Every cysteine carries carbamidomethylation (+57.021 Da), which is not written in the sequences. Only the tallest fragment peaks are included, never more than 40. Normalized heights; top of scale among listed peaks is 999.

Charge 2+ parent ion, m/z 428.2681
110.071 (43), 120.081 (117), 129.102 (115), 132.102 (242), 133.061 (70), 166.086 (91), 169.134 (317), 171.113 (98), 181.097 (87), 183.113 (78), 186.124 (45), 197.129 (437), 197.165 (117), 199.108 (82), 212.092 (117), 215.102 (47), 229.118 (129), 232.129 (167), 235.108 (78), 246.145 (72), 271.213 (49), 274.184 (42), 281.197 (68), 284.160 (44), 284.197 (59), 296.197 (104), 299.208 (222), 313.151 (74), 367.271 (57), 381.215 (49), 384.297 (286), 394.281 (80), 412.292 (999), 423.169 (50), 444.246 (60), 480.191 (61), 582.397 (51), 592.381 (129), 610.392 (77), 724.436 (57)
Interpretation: KGLLPTNL
How sure: firm
Theoretical neutral mass: 854.5226 Da
Precursor error: -1.1 ppm
Matched intensity: 57%
Taxon: Caenorhabditis elegans
Order not fixed by the main ion series: K1-G2, P5-T6
What each peak is:
132.102: y1
171.113: GL internal
181.097: PT-H2O internal
186.124: b2
199.108: PT internal
229.118: y2-NH3
246.145: y2
271.213: a3
281.197: b3-H2O
284.197: GLL internal
299.208: b3
313.151: PTN internal
384.297: a4
394.281: b4-H2O
412.292: b4
444.246: y4
582.397: a6
592.381: b6-H2O
610.392: b6
724.436: b7

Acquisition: Sampled organism(s): Caenorhabditis elegans. Sample conditions: strain: syp-4::ha(ie29); gfp::cosa-1(meIs8); genotype: HA-tagged SYP-4, GFP-tagged COSA-1; material: meiotic nuclei from germline; time: young adult (48 hours after L1); medium: peptone-enriched nematode growth medium with E. coli OP50; treatment: bait: anti-HA antibody (SYP-4::HA); extract: anti-HA immunoprecipitation, in-gel digestion. Enzyme: chymotrypsin.